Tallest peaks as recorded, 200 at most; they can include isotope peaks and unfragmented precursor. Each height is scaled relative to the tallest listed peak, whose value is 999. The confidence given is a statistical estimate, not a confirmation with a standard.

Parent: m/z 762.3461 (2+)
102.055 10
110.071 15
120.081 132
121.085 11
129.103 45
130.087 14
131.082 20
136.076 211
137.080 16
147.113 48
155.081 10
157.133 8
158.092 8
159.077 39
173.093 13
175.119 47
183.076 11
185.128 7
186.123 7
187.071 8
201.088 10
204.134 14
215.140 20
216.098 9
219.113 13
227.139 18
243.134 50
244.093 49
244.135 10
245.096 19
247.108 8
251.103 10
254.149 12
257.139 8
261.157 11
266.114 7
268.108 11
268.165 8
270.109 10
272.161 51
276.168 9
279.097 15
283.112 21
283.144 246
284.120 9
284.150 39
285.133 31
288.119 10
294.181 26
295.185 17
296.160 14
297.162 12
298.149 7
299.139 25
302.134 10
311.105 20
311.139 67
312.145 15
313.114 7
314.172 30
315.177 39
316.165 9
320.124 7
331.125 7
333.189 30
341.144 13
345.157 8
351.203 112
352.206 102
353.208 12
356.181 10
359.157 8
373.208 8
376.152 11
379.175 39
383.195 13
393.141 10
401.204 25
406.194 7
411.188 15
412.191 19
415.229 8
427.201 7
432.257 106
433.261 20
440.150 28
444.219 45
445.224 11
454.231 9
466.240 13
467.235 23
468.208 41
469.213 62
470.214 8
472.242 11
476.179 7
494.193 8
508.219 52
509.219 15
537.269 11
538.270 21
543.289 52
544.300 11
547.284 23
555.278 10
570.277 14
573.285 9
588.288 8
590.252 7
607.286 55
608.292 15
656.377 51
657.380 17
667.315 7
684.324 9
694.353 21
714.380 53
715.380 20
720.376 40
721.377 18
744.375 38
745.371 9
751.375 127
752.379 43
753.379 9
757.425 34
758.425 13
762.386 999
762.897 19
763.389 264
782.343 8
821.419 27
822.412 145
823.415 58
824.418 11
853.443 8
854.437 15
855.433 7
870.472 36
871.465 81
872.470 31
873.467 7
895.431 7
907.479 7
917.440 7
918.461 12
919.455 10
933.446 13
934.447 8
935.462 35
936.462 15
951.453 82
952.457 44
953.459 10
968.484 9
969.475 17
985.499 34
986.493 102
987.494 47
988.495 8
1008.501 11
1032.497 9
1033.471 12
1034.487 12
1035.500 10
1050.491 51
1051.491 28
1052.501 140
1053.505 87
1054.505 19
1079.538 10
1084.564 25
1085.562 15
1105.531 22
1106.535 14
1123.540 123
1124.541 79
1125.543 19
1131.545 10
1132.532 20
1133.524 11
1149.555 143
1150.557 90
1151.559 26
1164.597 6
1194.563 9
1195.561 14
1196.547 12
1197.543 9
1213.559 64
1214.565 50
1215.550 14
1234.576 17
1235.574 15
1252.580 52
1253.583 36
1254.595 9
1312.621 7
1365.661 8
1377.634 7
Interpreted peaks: E immonium 102.055, F immonium 120.081, F immonium isotope 121.085, Y immonium 136.076, Y immonium isotope 137.080, y1-NH3 158.092, y1 175.119, a2 283.144, a2 isotope 284.150, b2 311.139, b2 isotope 312.145, internal DNT-H2O 313.114, y3-CH4SO 315.177, internal DNT 331.125, y3 379.175, internal YDN 393.141, y4-CH4SO 444.219, y4-CH4SO isotope 445.224, y4 508.219, y4 isotope 509.219, y5-CH4SO 543.289, y5 607.286, y5 isotope 608.292, y6-CH4SO 656.377, y6-CH4SO isotope 657.380, y6 720.376, y6 isotope 721.377, y7-CH4SO 757.425, y7-CH4SO isotope 758.425, y7 821.419, y8-CH4SO 871.465, y8-CH4SO isotope 872.470, y8-CH4SO 2nd isotope 873.467, y8 935.462, y8 isotope 936.462, y9-CH4SO 986.493, y9-CH4SO isotope 987.494, y9-CH4SO 2nd isotope 988.495, y9-NH3 1033.471, y9 1050.491, y9 isotope 1051.491, y10-CH4SO 1149.555, y10-CH4SO isotope 1150.557, y10-CH4SO 2nd isotope 1151.559, y10 1213.559, y10 isotope 1214.565, y11-CH4SO 1312.621
Proposed peptide: FYYDNTLVEGM(+15.99)R
Reliability: very high
Next best: -
Mods: oxidation on M11; Elemental formula: C68H98N16O22S; Matched intensity: 31%; Bonds covered: 9 of 11; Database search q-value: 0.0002; Protein: Ribosome-binding factor A (rbfA, Q9KU79); Measured neutral mass: 1522.678 Da
Likely also present: SALEATEAGFDVGTR, charge 2, m/z 762.37; its peaks: b2 159.077, b3 272.161, y2 276.168, y3 333.189, b4 401.204, y4 432.257, b5 472.242, y5 547.284, b6 573.285, y6 694.353, y7 751.375, y8 822.412, y9 951.453, y10 1052.501, y11 1123.540, y12 1252.580, y13 1365.661

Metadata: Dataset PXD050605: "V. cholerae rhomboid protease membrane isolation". Source species: Vibrio cholerae O1 biovar El Tor str. N16961. Recorded for this sample: strain: N16961; material: membrane fraction; fraction: gel band 10. The peptides come from proteins digested with trypsin. Tandem mass spectra were obtained on Orbitrap Fusion Lumos.